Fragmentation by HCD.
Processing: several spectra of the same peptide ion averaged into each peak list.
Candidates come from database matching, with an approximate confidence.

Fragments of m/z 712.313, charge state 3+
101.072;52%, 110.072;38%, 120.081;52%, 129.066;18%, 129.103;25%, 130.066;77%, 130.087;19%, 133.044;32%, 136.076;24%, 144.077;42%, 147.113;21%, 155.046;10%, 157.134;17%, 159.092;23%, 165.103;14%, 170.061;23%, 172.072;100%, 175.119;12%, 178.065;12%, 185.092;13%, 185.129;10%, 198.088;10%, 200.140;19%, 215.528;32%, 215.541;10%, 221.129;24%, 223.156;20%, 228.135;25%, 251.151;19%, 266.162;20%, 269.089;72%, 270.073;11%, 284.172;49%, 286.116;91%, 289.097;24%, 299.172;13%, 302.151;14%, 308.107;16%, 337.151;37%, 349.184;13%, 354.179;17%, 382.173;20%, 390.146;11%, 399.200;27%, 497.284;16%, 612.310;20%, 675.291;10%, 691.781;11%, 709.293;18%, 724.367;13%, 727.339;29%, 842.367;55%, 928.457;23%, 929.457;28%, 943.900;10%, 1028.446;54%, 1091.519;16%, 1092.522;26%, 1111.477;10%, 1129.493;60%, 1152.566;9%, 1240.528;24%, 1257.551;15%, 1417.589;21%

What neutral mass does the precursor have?
2133.917 Da, the result of (m/z minus 1.00728) times 3.

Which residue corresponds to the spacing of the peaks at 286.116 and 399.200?
The residue mass of leucine or isoleucine (L/I) is 113.084, which matches the gap of 113.084.

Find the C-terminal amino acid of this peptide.
K = lysine.

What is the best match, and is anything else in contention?
(carb)-QNLATFC(cam)QTWDDDNVHK - confident, 99%

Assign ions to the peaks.
y1 147.113; y2 284.172; y4 497.284; y5 612.310; y6 727.339; y7 842.367; y8 1028.446; y9 1129.493; y10 1257.551; y11 1417.589; y11^2+ 709.293; b1 172.072; b2 286.116; b3 399.200; y1-H2O 129.103; y1-NH3 130.087; y2-H2O 266.162; y9-H2O 1111.477; y10-NH3 1240.528; b2-NH3 269.089; b3-NH3 382.173; a1 144.077; LA-CO internal 157.134; LA internal 185.129; NL-CO internal 200.140; NL internal 228.135; C(cam)Q internal 289.097; NLA internal 299.172; FC(cam) internal 308.107; C(cam)QT internal 390.146; imm. Q 101.072; imm. H 110.072; imm. F 120.081; imm. C(cam) 133.044; imm. W 159.092